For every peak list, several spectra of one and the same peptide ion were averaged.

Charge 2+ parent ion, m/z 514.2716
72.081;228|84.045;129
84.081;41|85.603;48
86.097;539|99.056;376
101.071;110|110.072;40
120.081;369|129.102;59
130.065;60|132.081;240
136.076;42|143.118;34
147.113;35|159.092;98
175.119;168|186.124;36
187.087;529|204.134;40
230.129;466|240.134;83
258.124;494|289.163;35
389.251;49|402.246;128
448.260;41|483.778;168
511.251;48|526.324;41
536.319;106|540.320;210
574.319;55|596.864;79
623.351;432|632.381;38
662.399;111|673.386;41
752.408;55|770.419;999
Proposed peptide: AWFSFTLR
How sure: confident
Mods: none | Chemical formula: C51H70N12O11 | Monoisotopic mass: 1026.5287 Da | Intensity explained: 55% | Cleavages seen: 5 of 7 | Protein: Homocysteine S-methyltransferase (mmuM, Q47690) | Protein positions: 191-198 | Residues whose order the peaks leave open: A1-W2, T6-L7
Peak labels:
| m/z | ion |
|---|---|
| 770.419 | y6 |
| 86.097 | immonium L/I |
| 258.124 | b2 |
| 230.129 | a2 |
| 623.351 | y5 |
| 120.081 | immonium F |
| 175.119 | y1 |
| 536.319 | y4 |
| 159.092 | immonium W |
| 752.408 | y6-H2O |
| 389.251 | y3 |

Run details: The analysed material came from Escherichia coli. MS/MS fragmentation: HCD.